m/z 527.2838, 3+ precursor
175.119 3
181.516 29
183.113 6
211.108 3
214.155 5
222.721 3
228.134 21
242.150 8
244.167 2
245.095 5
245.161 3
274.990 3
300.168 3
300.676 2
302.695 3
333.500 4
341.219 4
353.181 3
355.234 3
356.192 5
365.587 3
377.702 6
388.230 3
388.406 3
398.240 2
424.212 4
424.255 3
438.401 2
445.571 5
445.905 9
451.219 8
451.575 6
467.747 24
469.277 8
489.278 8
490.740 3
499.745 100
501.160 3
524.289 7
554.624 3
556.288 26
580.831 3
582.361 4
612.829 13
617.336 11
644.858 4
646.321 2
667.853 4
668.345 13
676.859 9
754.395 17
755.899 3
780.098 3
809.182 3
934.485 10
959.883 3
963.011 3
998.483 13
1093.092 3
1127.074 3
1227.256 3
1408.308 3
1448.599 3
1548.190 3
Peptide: AGVQLIPM[Oxidation]HQTAAAR
Posterior probability: 99%
Modified residues: oxidation on M8
Formula: C67H114N22O20S
Calculated monoisotopic mass: 1578.8300 Da
Error: -0.3 ppm
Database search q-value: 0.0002
Taxon: Chlamydomonas reinhardtii
Neutral mass: 1578.830 Da
Order taken from the database: A1-V3
Labelled peaks:
175.119 3 y1
181.516 29 n/a
183.113 6 n/a
211.108 3 n/a
214.155 5 QL-CO internal
222.721 3 n/a
228.134 21 b3
242.150 8 QL internal
244.167 2 n/a
245.095 5 PM[Oxidation] internal
245.161 3 n/a
274.990 3 n/a
300.168 3 y3-NH3
300.676 2 n/a
302.695 3 n/a
333.500 4 n/a
341.219 4 VQL internal
353.181 3 n/a
355.234 3 QLI internal
356.192 5 b4
365.587 3 n/a
377.702 6 y7^2
388.230 3 y4
388.406 3 n/a
398.240 2 GVQL internal
424.212 4 n/a
424.255 3 n/a
438.401 2 n/a
445.571 5 n/a
445.905 9 n/a
451.219 8 y8^2
451.575 6 y12^3
467.747 24 y9-CH4SO^2
469.277 8 b5
489.278 8 y5
490.740 3 y9-H2O^2
499.745 100 y9^2
501.160 3 n/a
524.289 7 y10-CH4SO^2
554.624 3 n/a
556.288 26 y10^2
580.831 3 y11-CH4SO^2
582.361 4 b6
612.829 13 y11^2
617.336 11 y6
644.858 4 y12-CH4SO^2
646.321 2 n/a
667.853 4 b13^2
668.345 13 y12-NH3^2
676.859 9 y12^2
754.395 17 y7
755.899 3 n/a
780.098 3 n/a
809.182 3 n/a
934.485 10 y9-CH4SO
959.883 3 n/a
963.011 3 n/a
998.483 13 y9
1093.092 3 n/a
1127.074 3 n/a
1227.256 3 n/a
1408.308 3 n/a
1448.599 3 n/a
1548.190 3 n/a

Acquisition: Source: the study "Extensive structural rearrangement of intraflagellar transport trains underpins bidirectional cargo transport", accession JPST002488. Origin (species): Chlamydomonas reinhardtii. Sample conditions: strain: CC-4422 (dhc1b-3, mt+); genotype: dhc1b-3 temperature-sensitive dynein-2 heavy chain mutant; material: cilia; treatment: 34 °C for 10 hours, in situ DSSO cross-linking; medium: Tris-acetate-phosphate (TAP); extract: DSSO cross-linked peptides, size exclusion chromatography fraction; fraction: SEC C4. The proteins underwent trypsin digestion. Acquisition instrument: Orbitrap Eclipse.